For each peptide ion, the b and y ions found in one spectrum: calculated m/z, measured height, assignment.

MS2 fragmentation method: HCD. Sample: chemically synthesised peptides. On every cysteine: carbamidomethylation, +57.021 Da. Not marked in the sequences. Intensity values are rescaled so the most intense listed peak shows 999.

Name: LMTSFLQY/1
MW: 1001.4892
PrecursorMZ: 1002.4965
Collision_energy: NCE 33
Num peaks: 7
245.132 999 b(2)
310.140 777 y(2)
346.180 805 b(3)
423.224 305 y(3)
433.212 291 b(4)
580.280 874 b(5)
693.364 375 b(6)

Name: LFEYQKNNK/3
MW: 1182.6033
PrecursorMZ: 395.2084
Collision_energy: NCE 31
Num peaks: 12
147.113 240 y(1)
261.160 250 b(2)
316.180 30 y(5)++
375.199 390 y(3)
390.202 40 b(3)
397.711 529 y(6)++
462.235 350 b(7)++
503.294 460 y(4)
535.767 999 y(8)++
631.352 260 y(5)
794.416 719 y(6)
923.462 160 b(7)

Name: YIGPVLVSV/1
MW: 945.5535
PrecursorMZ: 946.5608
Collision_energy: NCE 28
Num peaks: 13
205.118 90 y(2)
277.155 130 b(2)
304.187 30 y(3)
334.176 120 b(3)
417.271 100 y(4)
431.229 30 b(4)
530.297 999 b(5)
613.392 300 y(6)
643.381 979 b(6)
670.413 420 y(7)
742.450 809 b(7)
783.497 40 y(8)
829.482 110 b(8)

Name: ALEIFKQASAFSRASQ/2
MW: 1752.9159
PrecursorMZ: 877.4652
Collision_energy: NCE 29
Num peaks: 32
147.076 50 y(1)
185.128 400 b(2)
234.108 30 y(2)
314.171 999 b(3)
427.255 420 b(4)
461.247 190 y(4)
548.279 140 y(5)
574.324 170 b(5)
590.807 260 y(11)++
664.341 250 y(12)++
695.347 160 y(6)
702.419 40 b(6)
720.883 230 y(13)++
725.396 90 b(13)++
760.915 80 b(14)++
766.384 180 y(7)
785.405 200 y(14)++
804.431 160 b(15)++
830.477 210 b(7)
841.947 50 y(15)++
853.416 470 y(8)
901.514 130 b(8)
924.453 659 y(9)
988.546 30 b(9)
1052.512 789 y(10)
1059.583 30 b(10)
1180.607 410 y(11)
1206.652 20 b(11)
1327.675 400 y(12)
1440.759 70 y(13)
1569.802 40 y(14)
1607.854 10 b(15)

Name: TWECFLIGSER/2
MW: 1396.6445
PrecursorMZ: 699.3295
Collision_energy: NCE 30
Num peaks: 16
175.119 50 y(1)
288.134 569 b(2)
304.162 20 y(2)
391.194 50 y(3)
417.177 120 b(3)
448.215 490 y(4)
491.245 10 y(8)++
561.299 310 y(5)
577.208 40 b(4)
648.806 20 y(10)++
674.383 260 y(6)
724.276 20 b(5)
821.452 290 y(7)
837.360 20 b(6)
981.482 589 y(8)
1110.525 999 y(9)